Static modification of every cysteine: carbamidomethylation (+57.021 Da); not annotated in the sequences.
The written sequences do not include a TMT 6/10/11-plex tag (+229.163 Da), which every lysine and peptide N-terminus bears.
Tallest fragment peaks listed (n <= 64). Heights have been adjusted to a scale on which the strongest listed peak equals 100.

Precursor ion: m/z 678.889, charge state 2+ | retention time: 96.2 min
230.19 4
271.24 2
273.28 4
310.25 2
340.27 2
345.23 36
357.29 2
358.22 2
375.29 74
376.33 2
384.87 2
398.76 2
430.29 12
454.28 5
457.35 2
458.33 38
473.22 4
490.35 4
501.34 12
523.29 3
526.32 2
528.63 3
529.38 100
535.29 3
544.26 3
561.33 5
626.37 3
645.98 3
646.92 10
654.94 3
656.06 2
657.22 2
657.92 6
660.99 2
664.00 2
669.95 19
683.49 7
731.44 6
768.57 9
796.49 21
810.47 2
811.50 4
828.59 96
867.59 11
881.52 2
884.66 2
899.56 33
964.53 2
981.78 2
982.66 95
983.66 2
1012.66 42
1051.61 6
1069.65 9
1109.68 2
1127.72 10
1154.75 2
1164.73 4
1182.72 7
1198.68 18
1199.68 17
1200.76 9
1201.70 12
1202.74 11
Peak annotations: 271.24 [y2-NH3], 345.23 [b1], 358.22 [y3-NH3], 375.29 [y3], 376.33 [y3+i], 430.29 [a2], 458.33 [b2], 473.22 [y4-NH3], 490.35 [y4], 501.34 [a3], 529.38 [b3], 544.26 [y5-NH3], 561.33 [y5], 626.37 [b4], 669.95 [precursor-H2O(2+)], 683.49 [b5], 731.44 [y7], 768.57 [a6], 796.49 [b6], 810.47 [y8-H2O], 811.50 [y8-NH3], 828.59 [y8], 867.59 [b7], 881.52 [y9-H2O], 899.56 [y9], 964.53 [b8-H2O], 982.66 [b8], 983.66 [b8+i], 1012.66 [y10], 1051.61 [b9-H2O], 1069.65 [b9], 1164.73 [b10-H2O], 1182.72 [b10]
Candidate: DLAPGIADSLR (prob. 99%)
Calculated mass: 1355.7612 Da | Protein's organism: Homo sapiens | Observed mass: 1355.763 Da | Order taken from the database: none

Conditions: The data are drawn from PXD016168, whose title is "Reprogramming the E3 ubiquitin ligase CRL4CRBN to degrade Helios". Derived from Homo sapiens. Sample conditions: run type: fraction series; strain: Jurkat; material: cells; health: T-cell acute lymphoblastic leukemia cell line; time: 4 hours; tmt channels: vehicle (DMSO) x3, ALV1 1 µM, ALV2 1 µM; fraction: 14. The enzyme used for digestion was trypsin. Acquisition: CID on Orbitrap Fusion Lumos. Fragment m/z values are accurate only to about 0.5.